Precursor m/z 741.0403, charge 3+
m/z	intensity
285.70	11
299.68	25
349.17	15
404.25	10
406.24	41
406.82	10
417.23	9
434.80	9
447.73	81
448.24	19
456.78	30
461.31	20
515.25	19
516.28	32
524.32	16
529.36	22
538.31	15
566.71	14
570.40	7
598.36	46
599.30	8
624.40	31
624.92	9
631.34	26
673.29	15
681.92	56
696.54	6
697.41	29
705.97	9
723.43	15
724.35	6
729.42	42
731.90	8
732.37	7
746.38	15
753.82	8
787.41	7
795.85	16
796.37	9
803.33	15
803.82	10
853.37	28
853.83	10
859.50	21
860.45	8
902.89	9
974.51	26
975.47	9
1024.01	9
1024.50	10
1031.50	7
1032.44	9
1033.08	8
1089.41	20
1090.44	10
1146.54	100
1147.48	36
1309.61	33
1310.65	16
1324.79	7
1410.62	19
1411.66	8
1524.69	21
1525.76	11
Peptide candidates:
* [+304.2071]-VGHVNTYGDDLDDVLER (0.99)
Mods: a TMTpro tag on the N-terminus
Precursor mass error: +0.3 ppm
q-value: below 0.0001
Source protein: N5-carboxyaminoimidazole ribonucleotide synthase (purK, A0A291Q8W7)
Position in protein: 369-385
Organism: Streptomyces formicae
Precursor neutral mass: 2220.099 Da
Assigned peaks: 299.68 b3++ | 349.17 b4++ | 404.25 b1 | 406.24 b5++ | 417.23 y3 | 456.78 b6++ | 461.31 b2 | 516.28 y4 | 538.31 b7++ | 566.71 b8++ | 570.40 a3 | 598.36 b3 | 599.30 b3 isotope | 624.40 b9++ | 631.34 y5 | 673.29 b10-NH3++ or b10-H2O++ | 681.92 b10++ | 697.41 b4 | 705.97 y12++ | 729.42 b11-H2O++ or y6-NH3 | 746.38 y6 | 753.82 y13-H2O++ | 795.85 b12++ | 803.33 y14-H2O++ | 853.37 b13++ | 859.50 y7 | 860.45 y7 isotope | 902.89 b14++ | 974.51 y8 | 975.47 y8 isotope | 1024.50 b16++ | 1089.41 y9 | 1090.44 y9 isotope | 1146.54 y10 | 1147.48 y10 isotope | 1309.61 y11 | 1310.65 y11 isotope | 1410.62 y12 | 1411.66 y12 isotope | 1524.69 y13 | 1525.76 y13 isotope

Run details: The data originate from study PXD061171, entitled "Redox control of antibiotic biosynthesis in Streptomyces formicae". The sample material stems from Streptomyces formicae. Sample conditions: material: whole-cell biomass; medium: SFM agar; time: 5 days growth. The protease used was trypsin. Mass spectrometer Orbitrap Eclipse, fragmentation CID. MS2 resolution: low (0.5 m/z tolerance).